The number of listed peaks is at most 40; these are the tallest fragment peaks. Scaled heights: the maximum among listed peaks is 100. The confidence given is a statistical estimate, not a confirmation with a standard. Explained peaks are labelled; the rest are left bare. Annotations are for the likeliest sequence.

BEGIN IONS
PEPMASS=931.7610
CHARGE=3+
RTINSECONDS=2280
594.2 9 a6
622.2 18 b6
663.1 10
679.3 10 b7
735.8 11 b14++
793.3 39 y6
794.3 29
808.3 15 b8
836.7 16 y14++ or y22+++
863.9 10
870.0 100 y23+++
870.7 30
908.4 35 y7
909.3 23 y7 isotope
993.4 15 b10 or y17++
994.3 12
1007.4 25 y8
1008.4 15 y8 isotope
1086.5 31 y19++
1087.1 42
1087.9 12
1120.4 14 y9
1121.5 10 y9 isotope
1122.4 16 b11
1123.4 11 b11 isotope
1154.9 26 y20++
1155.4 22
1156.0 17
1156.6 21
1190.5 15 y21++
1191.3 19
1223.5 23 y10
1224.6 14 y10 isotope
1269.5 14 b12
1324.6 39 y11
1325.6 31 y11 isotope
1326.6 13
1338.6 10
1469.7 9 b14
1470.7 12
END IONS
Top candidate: ADVQAHGEGQEFSITCLVDEEEMKK - near certain
Theoretical neutral mass: 2792.2633 Da
Intensity explained: 69%
Bond coverage: 14 of 24
Protein match: Inter-alpha-trypsin inhibitor heavy chain H1 (ITIH1, P19827)
Location: 525-549
Observed mass: 2792.261 Da

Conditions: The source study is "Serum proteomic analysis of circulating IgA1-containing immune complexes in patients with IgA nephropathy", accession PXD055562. Taxonomy: Homo sapiens. The sample: material: blood serum; extract: monomeric IgA1 fraction. Proteins were digested with trypsin. Instrument = LTQ Orbitrap Velos. Fragment m/z values are accurate only to about 0.5.